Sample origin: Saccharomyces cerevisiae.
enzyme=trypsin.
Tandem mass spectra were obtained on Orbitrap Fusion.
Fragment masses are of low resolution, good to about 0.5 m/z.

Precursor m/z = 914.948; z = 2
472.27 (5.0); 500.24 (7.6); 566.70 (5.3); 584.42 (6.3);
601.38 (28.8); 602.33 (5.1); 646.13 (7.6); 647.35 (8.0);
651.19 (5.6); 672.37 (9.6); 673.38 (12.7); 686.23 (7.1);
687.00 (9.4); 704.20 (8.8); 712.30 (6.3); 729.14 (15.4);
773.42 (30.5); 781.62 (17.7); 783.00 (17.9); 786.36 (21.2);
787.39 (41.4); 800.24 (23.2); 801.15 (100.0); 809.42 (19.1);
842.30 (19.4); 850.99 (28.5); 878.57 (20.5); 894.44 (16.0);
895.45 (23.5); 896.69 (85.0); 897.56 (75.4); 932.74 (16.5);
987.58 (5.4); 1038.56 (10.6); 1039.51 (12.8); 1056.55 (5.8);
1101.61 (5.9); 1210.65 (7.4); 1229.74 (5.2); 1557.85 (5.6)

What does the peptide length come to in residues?
Residues: 16.

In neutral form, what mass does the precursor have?
Mass (neutral) 1827.881 Da, computed as (m/z − 1.00728) × 2.

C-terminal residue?
R, arginine.

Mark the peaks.
500.24 = y4, 601.38 = y5, 672.37 = y6, 773.42 = y7, 987.58 = y9, 1101.61 = y10, 1229.74 = y11, 472.27 = b4, 842.30 = b7, 1056.55 = b9, 1557.85 = b14, 584.42 = y5-NH3, 1038.56 = b9-H2O, 1039.51 = b9-NH3, 1210.65 = b11-H2O, 602.33 = y5 isotope

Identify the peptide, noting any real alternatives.
SQQQQQNTITATNNPR (0.99)

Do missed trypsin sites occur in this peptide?
None were missed.

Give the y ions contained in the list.
y4, y5, y6, y7, y9, y10 and y11.

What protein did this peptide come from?
SAGA complex/transcription factor TFIID complex subunit TAF12 (TAF12, Q03761), residues 304 to 319.